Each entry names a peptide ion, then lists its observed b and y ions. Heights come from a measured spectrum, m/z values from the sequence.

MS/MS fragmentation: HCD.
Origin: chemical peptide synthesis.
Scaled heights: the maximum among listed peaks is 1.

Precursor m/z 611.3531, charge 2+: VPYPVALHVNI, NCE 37
197.13 1.00 (b2)
246.14 0.09 (y2)
360.19 0.11 (b3)
431.76 0.20 (y8^2+)
482.27 0.41 (y4)
595.36 0.13 (y5)
666.39 0.15 (y6)
740.43 0.11 (b7)
862.51 0.64 (y8)
877.49 0.08 (b8)

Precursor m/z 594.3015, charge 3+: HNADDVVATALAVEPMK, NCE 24
147.11 0.17 (y1)
375.21 0.25 (y3)
376.17 0.31 (b7^2+)
411.69 0.24 (b8^2+)
462.21 0.17 (b9^2+)
497.73 0.31 (b10^2+)
515.78 1.00 (y10^2+)
554.28 0.22 (b11^2+)
589.79 0.17 (b12^2+)
603.32 0.49 (y5)
652.27 0.44 (b6)
674.35 0.72 (y6)
703.85 0.15 (b14^2+)
751.34 0.29 (b7)
787.44 0.67 (y7)
822.37 0.13 (b8)
858.48 0.20 (y8)
959.52 0.23 (y9)
994.46 0.21 (b10)
1030.56 0.20 (y10)

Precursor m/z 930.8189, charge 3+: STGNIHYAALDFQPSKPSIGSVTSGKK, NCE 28
147.11 0.09 (y1)
189.09 0.08 (b2)
332.23 0.06 (y3)
360.15 0.14 (b4)
419.26 0.06 (y4)
473.24 0.07 (b5)
520.31 0.09 (y5)
530.80 0.06 (y11^2+)
572.28 0.16 (b11^2+)
594.85 0.09 (y12^2+)
610.29 0.33 (b6)
686.89 0.42 (y14^2+)
763.43 0.12 (y8)
773.36 0.27 (b7)
824.46 0.14 (y16^2+)
844.39 0.17 (b8)
881.97 0.07 (y17^2+)
915.43 0.18 (b9)
938.51 0.05 (y18^2+)
974.03 0.11 (y19^2+)
1009.55 0.19 (y20^2+)
1028.52 0.18 (b10)
1060.60 1.00 (y11)
1091.08 0.31 (y21^2+)
1143.54 0.40 (b11)
1159.61 0.32 (y22^2+)
1290.61 0.18 (b12)
1301.68 0.06 (y25^2+)
1372.78 0.53 (y14)
1418.67 0.36 (b13)

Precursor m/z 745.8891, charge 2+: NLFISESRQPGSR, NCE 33
175.12 0.58 (y1)
228.13 0.87 (b2)
319.17 0.07 (y3)
375.20 1.00 (b3)
394.21 0.51 (y7^2+)
416.23 0.68 (y4)
458.73 0.07 (y8^2+)
488.29 0.20 (b4)
502.25 0.07 (y9^2+)
544.28 0.33 (y5)
558.79 0.16 (y10^2+)
632.33 0.25 (y11^2+)
688.87 0.15 (y12^2+)
700.38 0.05 (y6)
787.42 0.18 (y7)
947.49 0.22 (b8)
1003.49 0.12 (y9)
1075.55 0.24 (b9)
1116.58 0.08 (y10)
1263.64 0.08 (y11)
1316.66 0.22 (b12)

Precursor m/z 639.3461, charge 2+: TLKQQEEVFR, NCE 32
175.12 0.10 (y1)
215.14 0.13 (b2)
322.19 0.09 (y2)
343.23 0.06 (b3)
421.26 0.10 (y3)
471.29 0.12 (b4)
532.28 1.00 (y8^2+)
550.30 0.12 (y4)
588.82 0.14 (y9^2+)
599.35 0.02 (b5)
679.34 0.17 (y5)
807.40 0.44 (y6)
857.44 0.01 (b7)
935.46 0.79 (y7)
1063.55 0.34 (y8)

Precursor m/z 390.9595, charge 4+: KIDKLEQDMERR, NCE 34
166.11 0.11 (y2^2+)
175.12 1.00 (y1)
242.19 0.02 (b2)
296.16 0.39 (y4^2+)
331.22 0.09 (y2)
353.67 0.07 (y5^2+)
357.21 0.10 (b3)
402.21 0.09 (y9^3+)
417.70 0.26 (y6^2+)
440.55 0.10 (y10^3+)
478.25 0.09 (y11^3+)
482.22 0.47 (y7^2+)
538.76 0.44 (y8^2+)
591.30 0.04 (y4)
602.81 0.24 (y9^2+)
660.32 0.34 (y10^2+)

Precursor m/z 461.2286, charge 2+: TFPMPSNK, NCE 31
147.11 0.06 (y1)
223.12 0.01 (y4^2+)
249.12 0.15 (b2)
261.16 0.05 (y2)
337.17 0.42 (y6^2+)
348.19 0.03 (y3)
410.70 0.02 (y7^2+)
445.24 1.00 (y4)
576.28 0.11 (y5)
673.33 0.76 (y6)

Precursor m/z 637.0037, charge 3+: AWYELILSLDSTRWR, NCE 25
175.12 0.01 (y1)
258.12 0.25 (b2)
410.71 0.01 (y6^2+)
421.19 0.02 (b3)
467.25 0.01 (y7^2+)
510.76 0.03 (y8^2+)
550.23 0.02 (b4)
567.31 0.08 (y9^2+)
623.85 0.12 (y10^2+)
663.31 0.02 (b5)
680.39 0.15 (y11^2+)
705.38 0.01 (y5)
744.91 0.25 (y12^2+)
776.40 0.01 (b6)
826.44 1.00 (y13^2+)
919.48 0.03 (y14^2+)

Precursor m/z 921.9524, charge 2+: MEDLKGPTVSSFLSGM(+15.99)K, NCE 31
147.11 0.13 (y1)
261.09 0.15 (b2)
294.15 0.05 (y2)
351.17 0.07 (y3)
376.12 1.00 (b3)
438.20 0.15 (y4)
489.20 0.13 (b4)
551.29 0.08 (y5)
617.30 0.05 (b5)
674.32 0.20 (b6)
677.86 0.13 (y13^2+)
698.35 0.04 (y6)
734.40 0.10 (y14^2+)
785.39 0.07 (y7)
791.91 0.05 (y15^2+)
872.42 0.15 (y8)
971.49 0.05 (y9)
1072.53 0.03 (y10)
1169.59 0.12 (y11)
1226.61 0.35 (y12)
1354.70 0.05 (y13)

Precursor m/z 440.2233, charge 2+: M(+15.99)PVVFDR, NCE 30
175.12 0.63 (y1)
245.10 0.18 (b2)
290.15 0.13 (y2)
344.16 0.21 (b3)
366.71 0.30 (y6^2+)
437.21 0.94 (y3)
536.28 1.00 (y4)
590.30 0.03 (b5)
635.35 0.67 (y5)
732.40 0.68 (y6)

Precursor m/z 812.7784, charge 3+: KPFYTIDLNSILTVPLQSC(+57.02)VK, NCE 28
136.08 0.01 (immonium Y)
147.11 0.01 (y1)
226.15 0.01 (b2)
373.22 0.01 (b3)
406.21 0.02 (y3)
416.22 0.16 (y7^2+)
465.76 0.04 (y8^2+)
493.24 0.04 (y4)
536.29 0.02 (b4)
546.79 0.02 (b9^2+)
590.31 0.10 (b10^2+)
621.30 0.04 (y5)
637.33 0.02 (b5)
646.85 0.04 (b11^2+)
703.39 0.02 (b12^2+)
729.90 0.01 (y13^2+)
734.39 0.02 (y6)
750.42 0.02 (b6)
753.91 0.04 (b13^2+)
831.44 1.00 (y7)
865.45 0.03 (b7)
930.51 0.10 (y8)
978.53 0.05 (b8)
1031.56 0.19 (y9)
1032.56 0.10 (y18^2+)
1092.57 0.03 (b9)
1144.64 0.13 (y10)
1179.60 0.10 (b10)
1292.69 0.07 (b11)
1405.77 0.01 (b12)
1605.89 0.01 (b14)

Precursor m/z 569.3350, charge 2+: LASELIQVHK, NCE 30
147.11 0.13 (y1)
185.13 0.51 (b2)
272.16 0.10 (b3)
284.17 0.35 (y2)
369.24 0.06 (y6^2+)
383.24 0.14 (y3)
401.20 0.15 (b4)
433.76 0.08 (y7^2+)
477.27 0.54 (y8^2+)
496.28 0.07 (b9^2+)
511.30 0.29 (y4)
512.79 0.29 (y9^2+)
514.29 0.10 (b5)
624.38 0.49 (y5)
627.37 0.03 (b6)
737.47 0.45 (y6)
866.51 0.22 (y7)
953.54 1.00 (y8)
991.56 0.03 (b9)
1024.58 0.28 (y9)

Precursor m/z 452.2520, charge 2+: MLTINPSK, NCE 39
147.11 0.28 (y1)
234.14 0.26 (y2)
245.13 0.09 (b2)
331.20 1.00 (y3)
346.18 0.02 (b3)
445.24 0.28 (y4)
558.32 0.05 (y5)
659.37 0.20 (y6)
670.36 0.01 (b6)
772.46 0.05 (y7)